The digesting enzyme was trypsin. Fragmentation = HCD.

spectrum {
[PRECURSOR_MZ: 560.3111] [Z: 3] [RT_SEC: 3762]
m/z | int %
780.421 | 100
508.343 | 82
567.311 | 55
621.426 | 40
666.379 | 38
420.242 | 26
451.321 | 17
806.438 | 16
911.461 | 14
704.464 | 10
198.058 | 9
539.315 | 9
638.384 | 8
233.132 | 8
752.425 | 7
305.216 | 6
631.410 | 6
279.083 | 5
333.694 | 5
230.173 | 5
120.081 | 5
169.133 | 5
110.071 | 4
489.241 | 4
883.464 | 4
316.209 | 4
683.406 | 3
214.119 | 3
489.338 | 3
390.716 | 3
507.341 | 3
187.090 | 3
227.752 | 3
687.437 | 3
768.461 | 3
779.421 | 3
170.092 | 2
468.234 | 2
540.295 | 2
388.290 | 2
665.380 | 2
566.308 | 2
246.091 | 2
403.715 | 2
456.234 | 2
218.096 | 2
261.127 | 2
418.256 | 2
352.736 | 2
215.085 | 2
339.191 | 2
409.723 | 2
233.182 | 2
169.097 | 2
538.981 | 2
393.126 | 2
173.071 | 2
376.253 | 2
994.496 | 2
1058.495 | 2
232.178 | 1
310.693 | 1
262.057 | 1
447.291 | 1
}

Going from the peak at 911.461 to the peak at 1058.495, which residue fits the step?
The match is methionine (M) with oxidation: gap 147.034, residue mass 147.035.

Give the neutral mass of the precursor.
1677.911 Da, found by subtracting 1.00728 from the m/z and multiplying the difference by 3.

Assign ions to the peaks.
451.321 (y1 +K[TMTpro]), 508.343 (y2 +G), 621.426 (y3 +L), 768.461 (y4 +M[Oxidation]), 420.242 (b1 +[TMTpro]-D), 567.311 (b2 +F), 666.379 (b3 +V), 780.421 (b4 +N), 911.461 (b5 +M), 1058.495 (b6 +M[Oxidation]), 704.464 (y4-CH4SO), 994.496 (b6-CH4SO), 539.315 (a2), 638.384 (a3), 752.425 (a4), 883.464 (a5), 538.981 (precursor-CH4SO^3), 214.119 (int. VN), 218.096 (int. NM-CO), 233.132 (int. M[Oxidation]L-CO), 246.091 (int. NM), 261.127 (int. M[Oxidation]L), 279.083 (int. MM[Oxidation]), 393.126 (int. NMM[Oxidation]), 120.081 (F immonium), 305.216 (intact tag)

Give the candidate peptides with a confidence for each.
[TMTpro]-DFVNMM[Oxidation]LGK[TMTpro]
Posterior probability: 99%
Not ruled out: none

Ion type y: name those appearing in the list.
y1, y2, y3 and y4.

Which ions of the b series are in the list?
b1, b2, b3, b4, b5 and b6.